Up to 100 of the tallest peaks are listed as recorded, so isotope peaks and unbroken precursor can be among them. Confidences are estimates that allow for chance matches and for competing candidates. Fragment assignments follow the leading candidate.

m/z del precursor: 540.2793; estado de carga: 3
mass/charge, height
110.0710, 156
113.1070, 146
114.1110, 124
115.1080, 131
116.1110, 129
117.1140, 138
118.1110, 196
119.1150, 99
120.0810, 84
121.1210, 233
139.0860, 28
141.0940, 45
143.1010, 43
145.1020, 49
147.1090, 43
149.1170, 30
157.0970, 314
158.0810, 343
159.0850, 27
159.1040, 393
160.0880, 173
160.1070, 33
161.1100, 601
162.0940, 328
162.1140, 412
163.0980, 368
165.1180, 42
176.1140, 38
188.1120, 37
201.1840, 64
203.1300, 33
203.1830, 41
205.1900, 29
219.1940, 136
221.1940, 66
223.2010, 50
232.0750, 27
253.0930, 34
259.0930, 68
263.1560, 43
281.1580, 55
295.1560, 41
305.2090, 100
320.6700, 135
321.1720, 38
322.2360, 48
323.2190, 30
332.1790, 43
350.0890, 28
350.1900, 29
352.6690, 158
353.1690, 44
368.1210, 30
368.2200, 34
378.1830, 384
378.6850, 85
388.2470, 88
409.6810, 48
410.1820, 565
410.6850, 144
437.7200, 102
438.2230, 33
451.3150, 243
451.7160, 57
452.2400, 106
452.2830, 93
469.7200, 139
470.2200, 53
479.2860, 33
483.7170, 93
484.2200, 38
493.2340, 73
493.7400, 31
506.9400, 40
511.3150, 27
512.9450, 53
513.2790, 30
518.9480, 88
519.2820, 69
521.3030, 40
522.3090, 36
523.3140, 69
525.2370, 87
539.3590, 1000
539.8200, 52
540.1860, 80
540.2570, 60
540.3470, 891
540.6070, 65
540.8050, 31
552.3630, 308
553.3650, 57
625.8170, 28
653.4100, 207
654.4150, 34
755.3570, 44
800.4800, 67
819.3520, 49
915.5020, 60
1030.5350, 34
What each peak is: 110.07 = immonium H | 113.11 = reporter | 114.11 = reporter | 115.11 = reporter | 116.11 = reporter | 117.11 = reporter | 118.11 = reporter | 119.12 = reporter | 121.12 = reporter | 295.16 = b2^2 | 305.21 = whole tag | 352.67 = b3^2 | 353.17 = b3^2+i | 368.12 = int HDD | 410.18 = b4^2 | 410.69 = b4^2+i | 451.32 = y1 | 452.24 = b1 | 483.72 = b5^2 | 484.22 = b5^2+i | 518.95 = precursor-CH4SO^3 | 519.28 = precursor-CH4SO^3+i | 525.24 = b6-H2O^2 | 552.36 = y2 | 553.37 = y2+i | 653.41 = y3 | 654.42 = y3+i | 755.36 = b4-CH4SO | 800.48 = y4 | 819.35 = b4 | 915.50 = y5 | 1030.54 = y6
Assignment: (itraq8)-M(ox)HDDFTTK(itraq8)
Conf.: 0.99
Mods: an iTRAQ 8-plex tag on the N-terminus, oxidation on M1 and an iTRAQ 8-plex tag on K8
Calculated mass: 1617.8282 Da
Precursor mass error: -7.5 ppm
Explained intensity: 33%
Bonds covered: 7 of 7
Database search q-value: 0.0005
Species: Phaeodactylum tricornutum
Neutral mass: 1617.816 Da
Order not fixed by the main ion series: none

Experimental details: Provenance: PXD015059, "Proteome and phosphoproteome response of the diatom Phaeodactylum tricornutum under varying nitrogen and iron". The sample derives from Phaeodactylum tricornutum. Conditions of this sample: material: cells. Proteins were digested with trypsin. MS used: LTQ Orbitrap Velos.